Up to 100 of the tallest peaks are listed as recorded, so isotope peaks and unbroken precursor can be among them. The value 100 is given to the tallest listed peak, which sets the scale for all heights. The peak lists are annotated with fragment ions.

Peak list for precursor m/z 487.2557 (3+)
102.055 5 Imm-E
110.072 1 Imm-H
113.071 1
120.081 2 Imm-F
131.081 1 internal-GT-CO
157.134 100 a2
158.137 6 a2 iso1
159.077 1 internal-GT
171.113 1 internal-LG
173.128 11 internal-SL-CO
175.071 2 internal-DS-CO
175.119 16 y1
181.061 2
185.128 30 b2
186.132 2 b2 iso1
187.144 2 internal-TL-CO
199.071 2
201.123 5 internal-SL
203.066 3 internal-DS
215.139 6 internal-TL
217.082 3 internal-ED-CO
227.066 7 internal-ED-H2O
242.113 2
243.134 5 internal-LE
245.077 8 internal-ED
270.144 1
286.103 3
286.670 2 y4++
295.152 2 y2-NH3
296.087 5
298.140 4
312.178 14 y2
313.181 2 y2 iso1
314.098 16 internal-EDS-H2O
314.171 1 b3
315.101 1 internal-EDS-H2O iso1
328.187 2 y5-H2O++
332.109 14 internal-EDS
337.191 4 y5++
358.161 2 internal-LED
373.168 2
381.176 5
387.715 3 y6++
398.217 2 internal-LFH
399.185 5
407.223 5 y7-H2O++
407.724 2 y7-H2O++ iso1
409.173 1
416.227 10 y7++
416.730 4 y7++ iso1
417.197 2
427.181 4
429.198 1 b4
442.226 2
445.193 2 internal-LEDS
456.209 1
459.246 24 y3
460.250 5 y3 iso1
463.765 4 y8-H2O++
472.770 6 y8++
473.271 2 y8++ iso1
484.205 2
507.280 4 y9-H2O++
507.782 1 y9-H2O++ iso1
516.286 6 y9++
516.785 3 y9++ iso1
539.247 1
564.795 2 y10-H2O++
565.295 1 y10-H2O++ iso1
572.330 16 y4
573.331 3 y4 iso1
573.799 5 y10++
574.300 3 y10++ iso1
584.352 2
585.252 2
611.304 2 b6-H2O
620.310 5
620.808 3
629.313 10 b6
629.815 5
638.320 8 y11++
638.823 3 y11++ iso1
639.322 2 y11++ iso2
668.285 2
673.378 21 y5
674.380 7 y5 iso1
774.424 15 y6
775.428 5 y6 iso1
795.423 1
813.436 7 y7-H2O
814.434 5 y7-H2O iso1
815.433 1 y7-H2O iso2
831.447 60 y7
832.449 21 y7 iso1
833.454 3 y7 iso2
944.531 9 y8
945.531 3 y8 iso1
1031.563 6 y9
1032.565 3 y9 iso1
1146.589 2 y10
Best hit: ALEDSLGTTLFHR
Match confidence: very strong, 99%
Competing matches: -
PTMs: none | Molecular formula: C64H102N18O21 | Calculated monoisotopic mass: 1458.7467 Da | Precursor mass error: -1.0 ppm | Explained intensity: 90% | Bonds covered: 11 of 12 | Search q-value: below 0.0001 | From protein: Transcriptional regulator, LysR family (Pden_3972, A1B944) | Neutral mass: 1458.745 Da | Stretches of unproven order: A1-L2

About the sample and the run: Sample: Paracoccus denitrificans SD1. Recorded for this sample: material: cells. Proteolytic enzyme: trypsin. MS/MS on Orbitrap Exploris 480, fragmentation by HCD.